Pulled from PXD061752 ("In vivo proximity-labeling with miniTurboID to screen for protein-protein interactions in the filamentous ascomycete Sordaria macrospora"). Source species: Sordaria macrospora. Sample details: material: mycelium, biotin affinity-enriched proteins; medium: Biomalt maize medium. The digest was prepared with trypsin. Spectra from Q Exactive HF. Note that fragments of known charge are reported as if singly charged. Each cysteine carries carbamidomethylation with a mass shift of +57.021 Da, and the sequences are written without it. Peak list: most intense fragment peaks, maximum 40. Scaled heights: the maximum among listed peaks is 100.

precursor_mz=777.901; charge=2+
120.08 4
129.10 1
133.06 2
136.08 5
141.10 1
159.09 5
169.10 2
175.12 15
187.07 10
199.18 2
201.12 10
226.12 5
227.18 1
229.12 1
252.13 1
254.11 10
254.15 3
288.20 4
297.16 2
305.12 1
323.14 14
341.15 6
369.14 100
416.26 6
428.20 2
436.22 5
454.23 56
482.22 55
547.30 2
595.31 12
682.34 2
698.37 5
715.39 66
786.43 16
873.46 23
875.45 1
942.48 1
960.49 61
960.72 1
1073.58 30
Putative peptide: [Gln->pyro-Glu]-QAADILSSAPAMQIR 0.99
Chemical formula: C66H111N19O22S
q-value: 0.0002
Protein match: Band 7 domain-containing protein (SMACR_08263, A0A8S8ZQP6)
Organism: Sordaria macrospora
Measured neutral mass: 1553.787 Da
Residues the ladder does not order: Q1-A3, P10-A11
Peak annotations:
120.08 4 unknown
129.10 1 unknown
133.06 2 unknown
136.08 5 unknown
141.10 1 internal AP-CO
159.09 5 unknown
169.10 2 internal AP
175.12 15 y1
187.07 10 internal AD
199.18 2 internal IL-CO
201.12 10 internal LS
226.12 5 a3
227.18 1 internal IL
229.12 1 internal DI
252.13 1 unknown
254.11 10 b3
254.15 3 unknown
288.20 4 y2
297.16 2 unknown
305.12 1 unknown
323.14 14 unknown
341.15 6 a4
369.14 100 b4
416.26 6 y3
428.20 2 internal PAMQ
436.22 5 unknown
454.23 56 a5
482.22 55 b5
547.30 2 y4
595.31 12 b6
682.34 2 b7
698.37 5 y6-NH3
715.39 66 y6
786.43 16 y7
873.46 23 y8
875.45 1 unknown
942.48 1 y9-H2O
960.49 61 y9
960.72 1 unknown
1073.58 30 y10